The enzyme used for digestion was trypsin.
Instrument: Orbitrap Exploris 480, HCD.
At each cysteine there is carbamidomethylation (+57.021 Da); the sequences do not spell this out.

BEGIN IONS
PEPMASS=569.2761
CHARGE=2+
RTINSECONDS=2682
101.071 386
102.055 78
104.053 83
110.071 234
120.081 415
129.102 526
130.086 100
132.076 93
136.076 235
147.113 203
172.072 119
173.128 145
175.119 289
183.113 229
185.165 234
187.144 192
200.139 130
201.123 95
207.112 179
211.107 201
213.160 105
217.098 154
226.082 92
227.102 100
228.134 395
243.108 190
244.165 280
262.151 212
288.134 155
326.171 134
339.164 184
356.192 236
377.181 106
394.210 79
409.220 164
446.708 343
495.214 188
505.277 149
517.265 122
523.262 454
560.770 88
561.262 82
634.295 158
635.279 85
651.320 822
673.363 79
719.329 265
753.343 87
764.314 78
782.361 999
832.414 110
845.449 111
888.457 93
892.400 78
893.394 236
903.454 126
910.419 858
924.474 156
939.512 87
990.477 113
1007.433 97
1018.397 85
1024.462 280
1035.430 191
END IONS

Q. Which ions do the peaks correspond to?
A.
  175.119 y1
  262.151 y2
  409.220 y3
  523.262 y4
  651.320 y5
  782.361 y6
  910.419 y7
  1024.462 y8
  228.134 b2
  356.192 b3
  634.295 y5-NH3
  892.400 y7-H2O
  893.394 y7-NH3
  446.708 y7-H2O²⁺
  1007.433 y8-NH3
  211.107 b2-NH3
  339.164 b3-NH3
  200.139 a2
  243.108 int(NQ)
  101.071 imm Q
  104.053 imm M
  120.081 imm F

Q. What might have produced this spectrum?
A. LNQMQNFSR
Posterior probability: 99%

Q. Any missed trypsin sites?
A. The peptide contains none.